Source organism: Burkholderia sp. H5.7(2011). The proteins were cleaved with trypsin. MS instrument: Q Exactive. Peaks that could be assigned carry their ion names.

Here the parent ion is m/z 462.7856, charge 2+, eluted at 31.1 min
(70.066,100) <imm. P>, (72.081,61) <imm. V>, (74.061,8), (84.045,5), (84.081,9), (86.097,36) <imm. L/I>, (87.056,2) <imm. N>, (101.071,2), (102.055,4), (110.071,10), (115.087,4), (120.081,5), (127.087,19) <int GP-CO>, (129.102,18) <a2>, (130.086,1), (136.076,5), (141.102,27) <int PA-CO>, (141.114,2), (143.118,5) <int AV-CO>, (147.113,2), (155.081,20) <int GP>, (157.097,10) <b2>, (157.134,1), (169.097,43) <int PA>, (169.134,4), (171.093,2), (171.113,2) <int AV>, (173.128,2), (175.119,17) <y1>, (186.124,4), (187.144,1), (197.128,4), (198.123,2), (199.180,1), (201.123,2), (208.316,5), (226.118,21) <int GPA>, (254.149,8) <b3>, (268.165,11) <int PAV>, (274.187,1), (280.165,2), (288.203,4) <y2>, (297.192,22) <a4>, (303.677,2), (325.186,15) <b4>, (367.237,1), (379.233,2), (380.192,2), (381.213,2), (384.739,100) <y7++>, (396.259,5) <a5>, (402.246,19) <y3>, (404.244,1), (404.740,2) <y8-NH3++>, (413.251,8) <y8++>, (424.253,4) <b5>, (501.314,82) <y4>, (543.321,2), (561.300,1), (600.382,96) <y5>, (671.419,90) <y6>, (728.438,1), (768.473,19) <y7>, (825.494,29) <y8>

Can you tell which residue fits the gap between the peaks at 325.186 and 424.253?
The spacing comes out at 99.067. That corresponds to valine (V), residue mass 99.068.

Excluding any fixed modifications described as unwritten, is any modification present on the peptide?
No.

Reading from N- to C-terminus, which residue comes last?
R = arginine.

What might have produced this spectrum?
VGPAVVNIR - near certain

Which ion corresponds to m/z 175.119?
You are looking at y1 at m/z 175.119, which corresponds to the last residue (R), charge 1+.

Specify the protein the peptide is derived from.
Probable periplasmic serine endoprotease DegP-like (WS90_12875, A0A103ZNU1, Burkholderia cepacia), residues 46 to 54 (shared; other genes: 19).